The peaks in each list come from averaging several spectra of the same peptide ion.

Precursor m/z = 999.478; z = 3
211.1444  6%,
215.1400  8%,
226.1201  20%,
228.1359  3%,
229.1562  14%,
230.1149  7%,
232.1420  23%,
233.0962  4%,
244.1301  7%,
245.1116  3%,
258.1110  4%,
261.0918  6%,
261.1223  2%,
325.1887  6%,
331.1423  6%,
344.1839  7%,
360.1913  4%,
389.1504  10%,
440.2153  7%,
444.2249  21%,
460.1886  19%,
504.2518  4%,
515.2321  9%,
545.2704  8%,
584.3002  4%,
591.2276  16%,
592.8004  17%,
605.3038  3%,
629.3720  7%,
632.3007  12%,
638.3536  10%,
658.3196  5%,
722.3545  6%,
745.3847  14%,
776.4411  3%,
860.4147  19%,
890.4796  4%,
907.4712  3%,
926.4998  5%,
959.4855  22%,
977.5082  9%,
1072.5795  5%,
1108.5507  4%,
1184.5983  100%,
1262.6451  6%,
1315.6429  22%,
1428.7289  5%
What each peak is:
* 232.1420 = y2
* 444.2249 = y4
* 545.2704 = y5
* 632.3007 = y6
* 745.3847 = y7
* 860.4147 = y8
* 959.4855 = y9
* 1184.5983 = y11
* 592.8004 = y11^2
* 1315.6429 = y12
* 658.3196 = y12^2
* 1428.7289 = y13
* 261.0918 = b2
* 389.1504 = b3
* 460.1886 = b4
* 591.2276 = b5
* 233.0962 = a2
* 211.1444 = internal-PL
* 226.1201 = internal-PQ
* 228.1359 = internal-QV
* 230.1149 = internal-EQ-CO
* 258.1110 = internal-EQ
* 325.1887 = internal-PQV
* 331.1423 = internal-QAM
* 440.2153 = internal-PQVD
* 629.3720 = internal-PLSAFL
Assignment: MEQAMPLSAFLFN(+0.98)SLMPQVDLSTPDGR (confidence 99%)
Modified residues: deamidation on N13; Theoretical neutral mass: 2995.4130 Da; Cleavages seen: 14 of 26; Protein match: DNA primase (dnaG, P0ABS5); Protein's organism: Escherichia coli; Order not shown by the fragments: M1-E2, P6-S14, P17-Q18, P24-D25, G26-R27

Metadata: Sample source (organism): Escherichia coli. Peptide fragmentation: HCD.